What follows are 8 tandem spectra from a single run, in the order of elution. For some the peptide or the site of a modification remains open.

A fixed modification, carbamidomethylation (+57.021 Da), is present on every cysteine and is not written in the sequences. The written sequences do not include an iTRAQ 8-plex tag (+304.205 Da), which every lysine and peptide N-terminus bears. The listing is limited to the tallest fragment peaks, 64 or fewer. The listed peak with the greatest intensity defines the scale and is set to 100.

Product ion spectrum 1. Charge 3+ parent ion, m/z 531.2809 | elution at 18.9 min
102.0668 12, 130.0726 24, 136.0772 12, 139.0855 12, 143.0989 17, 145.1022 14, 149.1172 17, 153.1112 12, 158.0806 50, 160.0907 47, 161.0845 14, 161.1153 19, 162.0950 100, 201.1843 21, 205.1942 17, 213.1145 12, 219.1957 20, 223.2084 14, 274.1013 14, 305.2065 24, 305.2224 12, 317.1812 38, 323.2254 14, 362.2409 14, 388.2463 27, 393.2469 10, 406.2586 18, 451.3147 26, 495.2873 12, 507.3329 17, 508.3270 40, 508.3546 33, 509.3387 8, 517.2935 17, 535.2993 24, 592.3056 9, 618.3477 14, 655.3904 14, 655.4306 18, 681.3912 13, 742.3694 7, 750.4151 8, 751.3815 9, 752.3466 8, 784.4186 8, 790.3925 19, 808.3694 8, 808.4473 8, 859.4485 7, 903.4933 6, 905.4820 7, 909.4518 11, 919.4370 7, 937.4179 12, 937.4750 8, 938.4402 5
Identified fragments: none
Peptide candidates: no confident match

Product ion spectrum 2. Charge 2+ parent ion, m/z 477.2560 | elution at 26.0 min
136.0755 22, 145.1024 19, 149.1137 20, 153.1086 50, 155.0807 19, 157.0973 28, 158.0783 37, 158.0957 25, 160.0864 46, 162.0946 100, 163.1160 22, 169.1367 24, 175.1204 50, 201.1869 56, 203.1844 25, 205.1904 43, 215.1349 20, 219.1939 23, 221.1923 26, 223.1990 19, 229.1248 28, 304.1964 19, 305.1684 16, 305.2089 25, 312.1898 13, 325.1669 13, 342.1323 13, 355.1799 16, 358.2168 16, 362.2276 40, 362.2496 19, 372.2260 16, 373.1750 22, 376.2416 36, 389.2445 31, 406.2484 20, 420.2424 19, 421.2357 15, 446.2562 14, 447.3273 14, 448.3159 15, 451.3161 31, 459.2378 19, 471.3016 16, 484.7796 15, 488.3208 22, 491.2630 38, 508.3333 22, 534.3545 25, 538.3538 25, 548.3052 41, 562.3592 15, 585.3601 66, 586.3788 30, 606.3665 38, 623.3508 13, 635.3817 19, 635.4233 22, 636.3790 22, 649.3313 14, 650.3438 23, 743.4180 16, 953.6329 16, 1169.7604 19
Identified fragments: none
Peptide candidates: unidentified

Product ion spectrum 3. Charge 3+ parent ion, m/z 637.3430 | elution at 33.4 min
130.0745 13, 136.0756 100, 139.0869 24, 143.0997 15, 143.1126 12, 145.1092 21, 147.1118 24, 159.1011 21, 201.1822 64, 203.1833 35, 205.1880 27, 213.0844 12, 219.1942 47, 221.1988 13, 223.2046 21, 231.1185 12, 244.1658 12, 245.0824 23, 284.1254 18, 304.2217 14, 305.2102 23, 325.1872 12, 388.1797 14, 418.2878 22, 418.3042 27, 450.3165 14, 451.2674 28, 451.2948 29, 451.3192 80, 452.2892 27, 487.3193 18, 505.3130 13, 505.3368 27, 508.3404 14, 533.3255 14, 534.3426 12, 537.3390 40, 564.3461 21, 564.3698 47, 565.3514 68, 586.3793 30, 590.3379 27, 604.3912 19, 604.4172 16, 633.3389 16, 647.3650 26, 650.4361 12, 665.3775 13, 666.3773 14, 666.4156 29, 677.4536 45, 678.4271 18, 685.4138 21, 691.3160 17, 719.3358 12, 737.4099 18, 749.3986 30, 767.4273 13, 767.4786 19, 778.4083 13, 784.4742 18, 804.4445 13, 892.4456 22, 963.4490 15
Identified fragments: 451.3192: y1+, 685.4138: y3+, 784.4742: y4+, 418.3042: b1+, 590.3379: b3+, 647.3650: b4+, 778.4083: b5+, 892.4456: b6+, 136.0756: Y immonium, 305.2102: whole tag
Peptide candidates:
* IGDGMNAYVAYK	fairly confident, 90%
Order taken from the database: G2-D3, A7-Y8, A10-Y11

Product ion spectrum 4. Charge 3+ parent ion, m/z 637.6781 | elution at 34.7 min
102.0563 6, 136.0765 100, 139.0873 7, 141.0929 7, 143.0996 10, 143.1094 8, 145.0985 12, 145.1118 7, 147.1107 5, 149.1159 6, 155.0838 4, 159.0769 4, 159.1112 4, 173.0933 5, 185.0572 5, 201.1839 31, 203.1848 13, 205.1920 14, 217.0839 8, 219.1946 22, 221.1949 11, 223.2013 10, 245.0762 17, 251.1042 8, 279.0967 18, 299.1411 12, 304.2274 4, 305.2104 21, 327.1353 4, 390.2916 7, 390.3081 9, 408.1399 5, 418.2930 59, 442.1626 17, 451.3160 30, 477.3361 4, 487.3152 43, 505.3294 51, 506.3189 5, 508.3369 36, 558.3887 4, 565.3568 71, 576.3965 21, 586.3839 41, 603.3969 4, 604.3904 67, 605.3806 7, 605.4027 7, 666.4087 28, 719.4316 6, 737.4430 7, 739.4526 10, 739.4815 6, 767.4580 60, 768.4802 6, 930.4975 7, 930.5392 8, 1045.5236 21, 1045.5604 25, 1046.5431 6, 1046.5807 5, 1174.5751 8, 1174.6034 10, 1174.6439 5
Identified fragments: none
Peptide candidates: unassigned

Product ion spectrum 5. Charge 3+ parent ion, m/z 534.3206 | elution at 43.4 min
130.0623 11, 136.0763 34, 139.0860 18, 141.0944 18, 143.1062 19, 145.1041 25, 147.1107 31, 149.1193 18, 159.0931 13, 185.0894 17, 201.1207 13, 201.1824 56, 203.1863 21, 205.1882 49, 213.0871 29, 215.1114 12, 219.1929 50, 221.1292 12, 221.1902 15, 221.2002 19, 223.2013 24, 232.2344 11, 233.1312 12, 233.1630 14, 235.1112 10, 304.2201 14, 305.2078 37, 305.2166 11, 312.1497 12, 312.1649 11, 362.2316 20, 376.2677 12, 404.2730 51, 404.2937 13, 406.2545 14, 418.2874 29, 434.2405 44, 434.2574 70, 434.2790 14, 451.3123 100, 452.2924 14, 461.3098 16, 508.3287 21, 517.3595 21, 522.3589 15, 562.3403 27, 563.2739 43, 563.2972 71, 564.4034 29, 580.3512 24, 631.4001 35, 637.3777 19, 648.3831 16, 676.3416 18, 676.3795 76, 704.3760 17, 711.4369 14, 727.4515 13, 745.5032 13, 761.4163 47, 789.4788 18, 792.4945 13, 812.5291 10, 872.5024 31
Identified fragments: 451.3123: y1+, 564.4034: y2+, 812.5291: y4+, 434.2574: b1+, 563.2972: b2+, 676.3795: b3+, 789.4788: b4+, 872.5024: b5-H2O+, 406.2545: a1+, 648.3831: a3+
Peptide candidates:
* EEILTFIK	leaning, 65%

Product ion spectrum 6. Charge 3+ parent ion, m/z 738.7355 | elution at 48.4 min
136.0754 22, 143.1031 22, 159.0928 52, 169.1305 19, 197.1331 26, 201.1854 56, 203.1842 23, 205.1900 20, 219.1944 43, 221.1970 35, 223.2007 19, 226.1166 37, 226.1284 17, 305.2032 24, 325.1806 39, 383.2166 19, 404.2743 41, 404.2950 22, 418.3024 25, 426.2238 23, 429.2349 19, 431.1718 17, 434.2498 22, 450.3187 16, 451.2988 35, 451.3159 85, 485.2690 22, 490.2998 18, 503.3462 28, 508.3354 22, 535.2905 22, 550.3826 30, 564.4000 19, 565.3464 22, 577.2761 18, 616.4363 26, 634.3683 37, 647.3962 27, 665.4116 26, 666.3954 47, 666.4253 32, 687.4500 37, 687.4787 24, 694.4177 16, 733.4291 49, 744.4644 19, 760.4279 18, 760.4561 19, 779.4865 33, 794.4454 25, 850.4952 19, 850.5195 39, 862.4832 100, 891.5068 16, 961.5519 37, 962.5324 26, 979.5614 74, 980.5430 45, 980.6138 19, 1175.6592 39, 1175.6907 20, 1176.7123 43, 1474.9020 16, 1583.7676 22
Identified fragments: none
Peptide candidates: unidentified

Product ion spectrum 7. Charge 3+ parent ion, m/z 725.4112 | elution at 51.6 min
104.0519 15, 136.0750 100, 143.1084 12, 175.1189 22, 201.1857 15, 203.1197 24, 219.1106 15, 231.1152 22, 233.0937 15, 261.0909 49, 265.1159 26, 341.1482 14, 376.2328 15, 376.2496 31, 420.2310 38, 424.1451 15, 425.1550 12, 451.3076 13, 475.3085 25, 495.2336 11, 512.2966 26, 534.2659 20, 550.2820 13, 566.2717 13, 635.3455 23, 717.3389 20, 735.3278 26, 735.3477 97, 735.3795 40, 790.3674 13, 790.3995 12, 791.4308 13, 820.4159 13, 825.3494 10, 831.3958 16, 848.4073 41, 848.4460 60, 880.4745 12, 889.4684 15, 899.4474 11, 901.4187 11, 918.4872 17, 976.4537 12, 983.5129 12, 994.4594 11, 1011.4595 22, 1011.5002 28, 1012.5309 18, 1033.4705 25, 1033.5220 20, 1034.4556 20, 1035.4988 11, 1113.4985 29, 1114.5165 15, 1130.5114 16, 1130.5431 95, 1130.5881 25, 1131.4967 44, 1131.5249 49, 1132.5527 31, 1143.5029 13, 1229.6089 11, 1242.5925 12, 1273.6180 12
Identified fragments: none
Peptide candidates: unidentified

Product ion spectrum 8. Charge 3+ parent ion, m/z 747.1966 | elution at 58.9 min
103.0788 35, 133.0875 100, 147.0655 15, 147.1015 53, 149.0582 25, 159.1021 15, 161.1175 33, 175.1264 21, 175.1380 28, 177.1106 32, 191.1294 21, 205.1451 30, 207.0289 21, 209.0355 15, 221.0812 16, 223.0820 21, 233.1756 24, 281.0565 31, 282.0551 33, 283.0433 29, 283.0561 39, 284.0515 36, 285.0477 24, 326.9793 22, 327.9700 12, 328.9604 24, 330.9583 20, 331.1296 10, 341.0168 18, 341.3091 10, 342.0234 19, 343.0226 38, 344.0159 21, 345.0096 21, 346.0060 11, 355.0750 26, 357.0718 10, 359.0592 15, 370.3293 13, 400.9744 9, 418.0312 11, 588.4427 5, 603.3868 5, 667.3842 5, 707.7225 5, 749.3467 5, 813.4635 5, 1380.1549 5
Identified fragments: none
Peptide candidates: not identified

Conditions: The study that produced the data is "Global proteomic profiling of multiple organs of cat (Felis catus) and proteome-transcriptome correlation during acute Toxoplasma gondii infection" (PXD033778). Sample organism: Felis catus. Proteolysis was carried out with trypsin. Measured on TripleTOF 5600.